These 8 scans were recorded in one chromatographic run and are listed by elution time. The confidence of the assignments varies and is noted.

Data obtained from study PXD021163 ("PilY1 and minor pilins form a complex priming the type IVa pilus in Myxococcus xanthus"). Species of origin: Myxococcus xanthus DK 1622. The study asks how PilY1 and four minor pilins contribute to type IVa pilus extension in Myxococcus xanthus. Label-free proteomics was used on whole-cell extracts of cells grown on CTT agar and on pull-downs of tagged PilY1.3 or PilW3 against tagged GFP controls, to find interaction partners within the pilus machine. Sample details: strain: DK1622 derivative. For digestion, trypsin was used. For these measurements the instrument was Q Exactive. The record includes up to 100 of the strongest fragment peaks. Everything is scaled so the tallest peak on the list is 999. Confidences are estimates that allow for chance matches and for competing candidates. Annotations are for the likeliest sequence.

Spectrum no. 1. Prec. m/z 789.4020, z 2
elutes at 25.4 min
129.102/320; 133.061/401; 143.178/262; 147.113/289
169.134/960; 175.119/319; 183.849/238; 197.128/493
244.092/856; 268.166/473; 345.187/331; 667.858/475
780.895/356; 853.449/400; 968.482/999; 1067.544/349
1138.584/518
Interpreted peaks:
968.482  y8
169.134  PV-CO internal
244.092  b2
1138.584  y10
197.128  PV internal
667.858  y12++
268.166  PVA internal
853.449  y7
780.895  p-NH3++
1067.544  y9
129.102  y1-H2O
147.113  y1
Top hit: DQPVAVN(deam)EALHQQK
How sure: very likely, 90%

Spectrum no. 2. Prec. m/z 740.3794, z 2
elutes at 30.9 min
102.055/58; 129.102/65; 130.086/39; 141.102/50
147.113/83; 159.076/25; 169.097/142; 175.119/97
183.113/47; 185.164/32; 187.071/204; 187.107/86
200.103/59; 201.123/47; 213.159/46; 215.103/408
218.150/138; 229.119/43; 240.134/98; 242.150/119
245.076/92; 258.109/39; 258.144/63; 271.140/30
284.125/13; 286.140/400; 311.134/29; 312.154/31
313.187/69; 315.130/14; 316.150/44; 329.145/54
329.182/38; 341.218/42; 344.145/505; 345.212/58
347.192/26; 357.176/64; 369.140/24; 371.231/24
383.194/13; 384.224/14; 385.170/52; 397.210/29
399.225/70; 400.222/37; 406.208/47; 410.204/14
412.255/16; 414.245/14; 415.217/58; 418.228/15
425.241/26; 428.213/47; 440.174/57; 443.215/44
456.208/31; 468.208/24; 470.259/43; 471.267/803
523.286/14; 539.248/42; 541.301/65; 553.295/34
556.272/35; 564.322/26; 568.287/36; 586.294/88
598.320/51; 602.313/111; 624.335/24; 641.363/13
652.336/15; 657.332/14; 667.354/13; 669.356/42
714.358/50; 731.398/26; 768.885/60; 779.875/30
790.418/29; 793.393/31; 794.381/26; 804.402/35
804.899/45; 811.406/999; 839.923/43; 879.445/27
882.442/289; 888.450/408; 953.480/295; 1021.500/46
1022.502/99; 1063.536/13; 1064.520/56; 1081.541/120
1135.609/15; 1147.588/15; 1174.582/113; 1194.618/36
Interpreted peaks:
811.406  y9
471.267  y5
286.140  b3
953.480  y11
882.442  y10
187.071  b2
169.097  AP internal
1081.541  y12
242.150  LQ internal
240.134  AAP internal
175.119  y1
586.294  y6
399.225  b4
313.187  LQA internal
258.144  a3
200.103  QA internal
102.055  imm. E
1064.520  y12-NH3
598.320  b6
714.358  y8
141.102  AP-CO internal
201.123  EV-CO internal
406.208  y9++
213.159  VL internal
470.259  EVLQ internal
229.119  EV internal
669.356  b7
341.218  VLQ internal
1194.618  y13
185.164  VL-CO internal
271.140  QAA internal
794.381  y9-NH3
159.076  a2
371.231  a4
412.255  VLQA internal
652.336  b7-NH3
384.224  LQAA internal
657.332  y7
414.245  y4
641.363  a7
Top hit: GEVLQAAPGAN(deam)GPAAR
How sure: near certain, 99%

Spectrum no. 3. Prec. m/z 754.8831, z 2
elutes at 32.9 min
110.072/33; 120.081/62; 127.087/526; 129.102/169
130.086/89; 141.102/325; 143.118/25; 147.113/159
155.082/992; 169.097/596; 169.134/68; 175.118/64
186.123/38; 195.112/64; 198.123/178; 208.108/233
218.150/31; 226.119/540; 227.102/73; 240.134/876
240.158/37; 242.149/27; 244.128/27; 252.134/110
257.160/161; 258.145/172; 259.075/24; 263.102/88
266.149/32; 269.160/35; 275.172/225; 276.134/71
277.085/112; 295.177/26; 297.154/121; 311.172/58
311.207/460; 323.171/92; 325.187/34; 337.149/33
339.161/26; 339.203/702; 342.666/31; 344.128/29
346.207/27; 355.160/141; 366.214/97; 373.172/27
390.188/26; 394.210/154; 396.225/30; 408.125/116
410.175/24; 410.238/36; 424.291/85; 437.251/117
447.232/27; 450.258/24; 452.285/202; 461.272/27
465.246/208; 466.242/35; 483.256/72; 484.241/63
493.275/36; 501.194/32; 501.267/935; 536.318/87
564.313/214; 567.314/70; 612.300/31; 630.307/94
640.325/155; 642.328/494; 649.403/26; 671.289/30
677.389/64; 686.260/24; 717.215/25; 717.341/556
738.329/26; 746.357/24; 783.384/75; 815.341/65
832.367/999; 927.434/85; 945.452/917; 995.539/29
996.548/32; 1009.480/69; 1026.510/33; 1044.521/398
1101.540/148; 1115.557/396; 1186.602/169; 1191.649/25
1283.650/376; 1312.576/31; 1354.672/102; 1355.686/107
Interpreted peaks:
832.367  y7
155.082  b2
501.267  y4
945.452  y8
240.134  APA internal
339.203  PAAV internal
169.097  PA internal
717.341  y6
226.119  b3
127.087  a2
642.328  y12++
1044.521  y9
1115.557  y10
1283.650  y12
141.102  PA-CO internal
208.108  b3-H2O
275.172  y2
564.313  b7
465.246  b6
452.285  PAAVL internal
198.123  a3
258.145  y2-NH3
1186.602  y11
129.102  y1-H2O
257.160  y2-H2O
147.113  y1
394.210  b5
355.160  PEQ internal
437.251  a6
366.214  a5
630.307  y5
323.171  b4
130.086  y1-NH3
536.318  a7
927.434  y8-H2O
227.102  EP internal
483.256  y4-H2O
567.314  PAAVLN(deam) internal
815.341  y7-NH3
484.241  y4-NH3
311.172  APAA internal
337.149  PEQ-H2O internal
1026.510  y9-H2O
266.149  PAP internal
612.300  y5-H2O
242.149  AAV internal
447.232  b6-H2O
295.177  a4
Top hit: GPAPAAVLN(deam)SEPEQK
How sure: near certain, 99%

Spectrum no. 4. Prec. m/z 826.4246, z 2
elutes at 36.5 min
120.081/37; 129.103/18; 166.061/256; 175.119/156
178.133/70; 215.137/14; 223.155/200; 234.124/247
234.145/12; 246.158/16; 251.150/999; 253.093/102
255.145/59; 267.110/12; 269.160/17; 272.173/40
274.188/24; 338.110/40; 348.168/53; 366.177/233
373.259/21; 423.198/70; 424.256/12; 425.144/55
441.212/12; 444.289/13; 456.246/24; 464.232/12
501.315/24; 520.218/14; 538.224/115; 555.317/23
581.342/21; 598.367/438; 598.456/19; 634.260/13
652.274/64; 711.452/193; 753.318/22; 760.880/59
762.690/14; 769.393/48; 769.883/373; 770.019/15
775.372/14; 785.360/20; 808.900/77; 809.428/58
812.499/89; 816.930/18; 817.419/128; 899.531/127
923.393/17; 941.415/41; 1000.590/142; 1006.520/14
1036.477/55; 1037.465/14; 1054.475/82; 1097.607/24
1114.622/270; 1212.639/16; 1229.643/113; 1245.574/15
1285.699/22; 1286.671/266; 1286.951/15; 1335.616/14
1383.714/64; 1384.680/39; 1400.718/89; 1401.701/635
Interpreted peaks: no ion series assigned
Top hit: none found

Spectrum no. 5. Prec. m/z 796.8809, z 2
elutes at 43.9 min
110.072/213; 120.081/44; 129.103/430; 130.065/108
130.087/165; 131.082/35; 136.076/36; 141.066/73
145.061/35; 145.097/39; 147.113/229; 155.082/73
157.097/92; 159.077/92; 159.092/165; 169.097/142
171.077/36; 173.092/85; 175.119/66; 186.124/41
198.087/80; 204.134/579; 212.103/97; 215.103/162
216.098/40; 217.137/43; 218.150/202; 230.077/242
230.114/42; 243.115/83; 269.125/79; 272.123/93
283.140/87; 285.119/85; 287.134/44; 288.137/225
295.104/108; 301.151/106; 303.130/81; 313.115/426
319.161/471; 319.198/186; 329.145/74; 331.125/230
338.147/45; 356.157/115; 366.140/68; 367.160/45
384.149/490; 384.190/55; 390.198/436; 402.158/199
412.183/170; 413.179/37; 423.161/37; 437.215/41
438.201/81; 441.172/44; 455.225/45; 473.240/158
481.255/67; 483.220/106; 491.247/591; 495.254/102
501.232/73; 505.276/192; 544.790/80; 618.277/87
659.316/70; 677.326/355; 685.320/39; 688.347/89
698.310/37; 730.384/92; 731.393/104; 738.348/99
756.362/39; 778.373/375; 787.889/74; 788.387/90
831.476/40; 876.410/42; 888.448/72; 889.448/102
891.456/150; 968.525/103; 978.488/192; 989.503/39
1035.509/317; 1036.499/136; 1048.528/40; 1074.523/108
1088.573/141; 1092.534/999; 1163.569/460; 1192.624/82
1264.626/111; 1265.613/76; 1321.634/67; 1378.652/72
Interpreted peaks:
1092.534  y11
491.247  y5
204.134  y2
319.161  y3
1163.569  y12
390.198  y4
129.103  y1-H2O
778.373  y7
677.326  y6
1035.509  y10
230.077  N(deam)GG internal
331.125  N(deam)GGT internal
147.113  y1
978.488  y9
412.183  b5-H2O
159.092  imm. W
130.087  y1-NH3
215.103  b2
473.240  y5-H2O
891.456  y8
1264.626  y13
1074.523  y11-H2O
301.151  y3-H2O
483.220  b6-H2O
738.348  y16-H2O++
212.103  GTA-H2O internal
272.123  b3
159.077  GT internal
173.092  TA internal
198.087  GGT-H2O internal
329.145  b4
501.232  b6
141.066  GT-H2O internal
155.082  TA-H2O internal
1378.652  y15
659.316  y6-H2O
1321.634  y14
287.134  GGTA internal
230.114  GTA internal
186.124  y2-H2O
216.098  GGT internal
145.097  TA-CO internal
131.082  GT-CO internal
145.061  GS internal
Top hit: VN(deam)GGTAGGSLTWTADGK
How sure: near certain, 98%

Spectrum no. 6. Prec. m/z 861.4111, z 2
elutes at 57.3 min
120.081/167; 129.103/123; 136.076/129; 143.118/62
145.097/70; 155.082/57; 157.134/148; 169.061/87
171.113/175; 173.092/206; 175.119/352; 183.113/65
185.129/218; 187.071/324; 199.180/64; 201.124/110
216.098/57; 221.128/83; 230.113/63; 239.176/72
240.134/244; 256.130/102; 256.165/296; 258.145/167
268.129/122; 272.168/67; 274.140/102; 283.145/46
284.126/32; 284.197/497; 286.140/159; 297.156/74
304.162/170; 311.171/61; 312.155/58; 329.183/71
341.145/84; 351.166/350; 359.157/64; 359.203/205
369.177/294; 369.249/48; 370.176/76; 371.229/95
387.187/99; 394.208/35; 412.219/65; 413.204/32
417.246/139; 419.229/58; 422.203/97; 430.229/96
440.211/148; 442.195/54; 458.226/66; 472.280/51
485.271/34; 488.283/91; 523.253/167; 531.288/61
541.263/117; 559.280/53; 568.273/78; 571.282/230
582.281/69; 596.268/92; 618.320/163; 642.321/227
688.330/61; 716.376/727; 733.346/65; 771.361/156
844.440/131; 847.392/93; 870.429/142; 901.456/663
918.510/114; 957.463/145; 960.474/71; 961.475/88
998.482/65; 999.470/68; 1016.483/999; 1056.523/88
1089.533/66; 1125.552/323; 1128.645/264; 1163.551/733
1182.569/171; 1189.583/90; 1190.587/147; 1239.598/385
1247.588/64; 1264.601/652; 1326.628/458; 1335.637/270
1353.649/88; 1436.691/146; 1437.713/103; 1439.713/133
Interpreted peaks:
1016.483  y9
1163.551  y10
716.376  y6
901.456  y8
1264.601  y11
175.119  y1
187.071  b2
369.177  b4-H2O
1335.637  y12
185.129  AL internal
173.092  TA internal
304.162  y2
258.145  a3
120.081  imm. F
286.140  b3
440.211  b5-H2O
157.134  AL-CO internal
1436.691  y13
417.246  y3
844.440  y7
268.129  b3-H2O
541.263  b6-H2O
201.124  VT internal
256.130  TAT-H2O internal
274.140  TAT internal
387.187  b4
430.229  a5
488.283  y4
169.061  b2-H2O
329.183  GVTA internal
145.097  TA-CO internal
582.281  y10++
458.226  b5
183.113  VT-H2O internal
998.482  y9-H2O
688.330  b7-H2O
155.082  TA-H2O internal
Top hit: EGVTATFN(deam)GQPMALER
How sure: near certain, 99%

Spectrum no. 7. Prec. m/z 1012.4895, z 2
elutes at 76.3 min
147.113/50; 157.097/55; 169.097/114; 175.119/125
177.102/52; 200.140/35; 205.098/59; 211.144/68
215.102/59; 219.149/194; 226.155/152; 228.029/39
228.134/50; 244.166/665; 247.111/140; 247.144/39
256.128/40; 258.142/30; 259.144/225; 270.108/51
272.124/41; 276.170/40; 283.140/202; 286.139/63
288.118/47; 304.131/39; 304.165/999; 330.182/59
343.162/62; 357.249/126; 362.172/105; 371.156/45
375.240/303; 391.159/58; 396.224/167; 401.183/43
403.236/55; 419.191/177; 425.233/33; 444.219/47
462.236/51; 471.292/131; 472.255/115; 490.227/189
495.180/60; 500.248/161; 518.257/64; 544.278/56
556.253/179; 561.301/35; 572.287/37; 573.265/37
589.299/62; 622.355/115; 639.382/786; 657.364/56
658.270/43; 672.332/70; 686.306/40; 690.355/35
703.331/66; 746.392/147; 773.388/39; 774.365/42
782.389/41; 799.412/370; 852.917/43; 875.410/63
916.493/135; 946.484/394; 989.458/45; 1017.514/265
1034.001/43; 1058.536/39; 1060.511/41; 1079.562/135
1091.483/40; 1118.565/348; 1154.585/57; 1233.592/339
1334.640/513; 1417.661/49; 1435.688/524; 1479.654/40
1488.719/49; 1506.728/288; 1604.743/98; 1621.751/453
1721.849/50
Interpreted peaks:
304.165  b3
639.382  y6
244.166  y2
1435.688  y13
1334.640  y12
1621.751  y15
946.484  y8
799.412  y7
1118.565  y10
1233.592  y11
375.240  a4
1506.728  y14
1017.514  y9
283.140  PAN internal
219.149  FV-CO internal
419.191  GFVN(deam) internal
396.224  PANL internal
500.248  b5-H2O
226.155  y2-H2O
471.292  y4
357.249  y3
622.355  y6-NH3
169.097  PA internal
362.172  FVN(deam) internal
672.332  b7-H2O
211.144  LP internal
518.257  b5
286.139  VN(deam)A internal
589.299  b6
215.102  VN(deam) internal
205.098  GF internal
403.236  b4
157.097  b2
177.102  GF-CO internal
270.108  N(deam)AT-H2O internal
228.134  NL internal
147.113  y1
1488.719  y14-H2O
288.118  N(deam)AT internal
989.458  b10-H2O
774.365  b8-NH3
782.389  y7-NH3
276.170  a3
773.388  b8-H2O
247.144  FV internal
200.140  NL-CO internal
561.301  a6
Top hit: VGFVN(deam)ATTDTAFC(cam)PANLPK
How sure: near certain, 99%

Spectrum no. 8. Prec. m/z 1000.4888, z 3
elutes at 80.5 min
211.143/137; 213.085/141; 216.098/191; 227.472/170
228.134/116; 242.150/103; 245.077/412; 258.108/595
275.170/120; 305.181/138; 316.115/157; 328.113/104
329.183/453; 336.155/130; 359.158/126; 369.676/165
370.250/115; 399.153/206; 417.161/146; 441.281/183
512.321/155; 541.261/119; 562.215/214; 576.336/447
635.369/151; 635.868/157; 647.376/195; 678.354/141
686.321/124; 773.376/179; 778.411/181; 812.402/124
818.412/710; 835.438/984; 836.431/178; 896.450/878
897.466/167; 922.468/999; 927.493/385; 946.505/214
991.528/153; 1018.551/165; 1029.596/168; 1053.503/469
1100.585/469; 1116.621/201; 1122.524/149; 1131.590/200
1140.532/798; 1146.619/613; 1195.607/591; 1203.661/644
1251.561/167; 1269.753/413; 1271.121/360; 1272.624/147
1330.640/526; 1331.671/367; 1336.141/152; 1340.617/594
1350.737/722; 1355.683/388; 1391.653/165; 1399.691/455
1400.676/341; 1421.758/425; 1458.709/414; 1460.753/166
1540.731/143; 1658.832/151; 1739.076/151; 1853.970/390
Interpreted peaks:
922.468  y9
835.438  y8
1140.532  y11
818.412  y8-NH3
1340.617  y13
1330.640  b12
1053.503  y10
1399.691  y26++
329.183  b3
576.336  y5
1458.709  b13
1271.121  y24++
647.376  y6
778.411  y7
773.376  b14++
1251.561  y12-H2O
1658.832  b15
1122.524  y11-H2O
1540.731  y15
359.158  QET internal
541.261  b5-H2O
Top hit: TVQETQEATRSVQSLAESMSGMASQTLK as its M+1 isotope
How sure: near certain, 99%